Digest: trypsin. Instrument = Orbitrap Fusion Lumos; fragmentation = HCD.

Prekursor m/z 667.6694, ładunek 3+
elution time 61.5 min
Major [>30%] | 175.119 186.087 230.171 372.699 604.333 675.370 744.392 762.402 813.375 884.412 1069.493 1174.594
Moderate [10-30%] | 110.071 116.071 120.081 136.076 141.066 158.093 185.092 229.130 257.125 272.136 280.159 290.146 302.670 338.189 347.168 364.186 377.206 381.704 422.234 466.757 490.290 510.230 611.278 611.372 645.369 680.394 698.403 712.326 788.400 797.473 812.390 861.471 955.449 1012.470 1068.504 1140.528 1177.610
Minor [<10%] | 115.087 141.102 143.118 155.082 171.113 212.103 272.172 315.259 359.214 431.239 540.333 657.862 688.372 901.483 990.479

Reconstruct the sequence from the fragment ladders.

Precursor m/z 667.6694 at 3+ works out to 1999.986 Da neutral mass.

From the C-terminus, the y series, with water plus one proton (19.018) as its origin:
y1 175.119: +156.101 = R
y2 290.146: +115.027 = perhaps D
y3 347.168: +57.022 = G
y4 510.230: +163.062 = Y
y5 611.278: +101.048 = T
y6 712.326: +101.048 = T
y7 813.375: +101.049 = T
y8 884.412: +71.037 = A
y9 955.449: +71.037 = A
y10 1012.470: +57.021 = G
y11 1069.493: +57.023 = G
y12 1140.528: +71.035 = A
Last y ion to MH+: 860.47 = residues not identified by this step

The b series is read from the N-terminus and starts from a proton (1.007):
b1 377.206: +376.199 = M(+15.99) with the terminal +229.16
b2 490.290: +113.084 = L/I
b3 604.333: +114.043 = N
b4 675.370: +71.037 = A
b5 762.402: +87.032 = S
b6 861.471: +99.069 = V

That gives (+229.16)-M(+15.99)LNASVAGGAATTTYG<115.027>R; these steps do not settle the rest. Read L as L or I.

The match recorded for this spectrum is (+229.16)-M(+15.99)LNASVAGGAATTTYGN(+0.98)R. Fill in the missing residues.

115.027: N(+0.98), 115.027 by calculation
The whole peptide comes to 1999.984 Da, against 1999.986 measured.

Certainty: 0.98
Explained peaks:
* 136.076 = imm(Y)
* 143.118 = VA-CO internal
* 158.093 = y1-NH3
* 171.113 = VA internal
* 175.119 = y1
* 186.087 = NA internal
* 230.171 = intact tag
* 257.125 = AGGA internal
* 272.136 = y2-H2O
* 290.146 = y2
* 347.168 = y3
* 377.206 = b1
* 490.290 = b2
* 510.230 = y4
* 540.333 = b3-CH4SO
* 604.333 = b3
* 611.278 = y5
* 611.372 = b4-CH4SO
* 675.370 = b4
* 698.403 = b5-CH4SO
* 712.326 = y6
* 744.392 = b5-H2O
* 762.402 = b5
* 797.473 = b6-CH4SO
* 813.375 = y7
* 861.471 = b6
* 884.412 = y8
* 955.449 = y9
* 1012.470 = y10
* 1069.493 = y11
* 1140.528 = y12